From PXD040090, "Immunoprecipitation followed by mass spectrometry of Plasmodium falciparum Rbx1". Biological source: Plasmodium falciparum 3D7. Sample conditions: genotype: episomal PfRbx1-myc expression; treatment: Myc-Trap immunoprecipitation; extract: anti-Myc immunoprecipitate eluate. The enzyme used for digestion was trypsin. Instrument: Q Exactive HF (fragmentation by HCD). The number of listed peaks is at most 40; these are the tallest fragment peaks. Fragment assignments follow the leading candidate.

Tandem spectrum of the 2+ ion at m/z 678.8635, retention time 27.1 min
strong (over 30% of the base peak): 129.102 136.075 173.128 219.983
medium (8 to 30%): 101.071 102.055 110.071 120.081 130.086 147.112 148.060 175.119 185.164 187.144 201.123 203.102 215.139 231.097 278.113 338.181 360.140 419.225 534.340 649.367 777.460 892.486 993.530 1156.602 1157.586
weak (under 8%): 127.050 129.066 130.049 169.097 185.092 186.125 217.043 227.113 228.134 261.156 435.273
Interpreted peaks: 136.075: imm(Y), 173.128: a2, 175.119: y1, 120.081: imm(F), 201.123: b2, 993.530: y8, 777.460: y6, 534.340: y4, 1156.602: y9, 892.486: y7, 649.367: y5, 435.273: y3
Best hit: SLYTDKDVFLR - 0.99
PTMs: none
Chemical formula: C62H97N15O19
Calculated mass: 1355.7085 Da
Precursor mass error: +2.9 ppm
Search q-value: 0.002
Protein's organism: Plasmodium falciparum
Residues whose order the peaks leave open: S1-L2, F9-L10